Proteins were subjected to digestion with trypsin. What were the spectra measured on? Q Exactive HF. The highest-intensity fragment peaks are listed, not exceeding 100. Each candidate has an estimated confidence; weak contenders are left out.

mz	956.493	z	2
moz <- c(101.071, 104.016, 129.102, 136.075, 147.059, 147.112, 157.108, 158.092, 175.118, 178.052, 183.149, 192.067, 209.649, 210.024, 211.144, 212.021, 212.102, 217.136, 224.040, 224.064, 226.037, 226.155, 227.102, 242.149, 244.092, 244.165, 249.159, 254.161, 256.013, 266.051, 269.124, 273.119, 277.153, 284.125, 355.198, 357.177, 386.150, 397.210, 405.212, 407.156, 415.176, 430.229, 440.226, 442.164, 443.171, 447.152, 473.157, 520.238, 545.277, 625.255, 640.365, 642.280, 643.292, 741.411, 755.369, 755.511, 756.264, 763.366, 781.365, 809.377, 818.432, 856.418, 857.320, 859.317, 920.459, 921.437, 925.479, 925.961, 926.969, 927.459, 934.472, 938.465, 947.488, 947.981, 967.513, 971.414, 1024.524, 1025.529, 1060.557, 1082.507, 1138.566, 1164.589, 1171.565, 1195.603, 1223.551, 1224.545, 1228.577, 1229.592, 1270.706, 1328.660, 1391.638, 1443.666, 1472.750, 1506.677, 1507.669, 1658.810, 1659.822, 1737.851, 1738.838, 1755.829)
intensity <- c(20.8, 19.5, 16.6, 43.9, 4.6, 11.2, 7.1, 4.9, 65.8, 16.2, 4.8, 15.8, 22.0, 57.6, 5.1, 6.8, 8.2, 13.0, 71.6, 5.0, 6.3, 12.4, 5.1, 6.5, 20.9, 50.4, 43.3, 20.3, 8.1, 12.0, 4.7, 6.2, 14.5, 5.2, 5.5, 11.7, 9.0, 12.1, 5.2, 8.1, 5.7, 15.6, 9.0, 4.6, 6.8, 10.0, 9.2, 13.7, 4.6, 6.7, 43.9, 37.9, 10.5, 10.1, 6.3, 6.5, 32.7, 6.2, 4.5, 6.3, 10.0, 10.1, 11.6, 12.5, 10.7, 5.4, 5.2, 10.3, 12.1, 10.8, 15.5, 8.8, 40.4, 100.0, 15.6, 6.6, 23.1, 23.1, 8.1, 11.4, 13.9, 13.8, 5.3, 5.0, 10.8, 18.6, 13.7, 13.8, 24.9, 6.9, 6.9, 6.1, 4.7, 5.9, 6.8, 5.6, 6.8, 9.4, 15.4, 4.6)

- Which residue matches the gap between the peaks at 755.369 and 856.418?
  The gap comes to 101.049. The residue that fits is threonine (T), residue mass 101.048.

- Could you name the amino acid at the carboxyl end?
  R, that is, arginine.

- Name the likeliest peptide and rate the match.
  RPGESDITPEIVQTVDR, probability 99%

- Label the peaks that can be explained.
  947.981 (prec-NH3^2+), 175.118 (y1), 947.488 (prec-H2O^2+), 642.280 (b6), 1270.706 (y11), 101.071 (imm(Q)), 254.161 (b2), 1738.838 (y16-NH3), 1082.507 (b10), 856.418 (b8), 1737.851 (b16), 440.226 (b4), 157.108 (y1-H2O), 1659.822 (y15 iso1), 625.255 (b6-NH3), 755.369 (b7), 273.119 (y2-NH3), 1658.810 (y15), 284.125 (internal PGE), 1195.603 (b11), 158.092 (y1-NH3), 1472.750 (y13)
Probably mixed in: YLQDYGM(+15.99)GPETPLGEPK (2+), giving 147.112 (y1), 244.165 (y2), 277.153 (b2), 405.212 (b3), 430.229 (y4), 520.238 (b4), 640.365 (y6), 741.411 (y7), 967.513 (y9), 1024.524 (y10), 1171.565 (y11), 1228.577 (y12), 1391.638 (y13), 1506.677 (y14)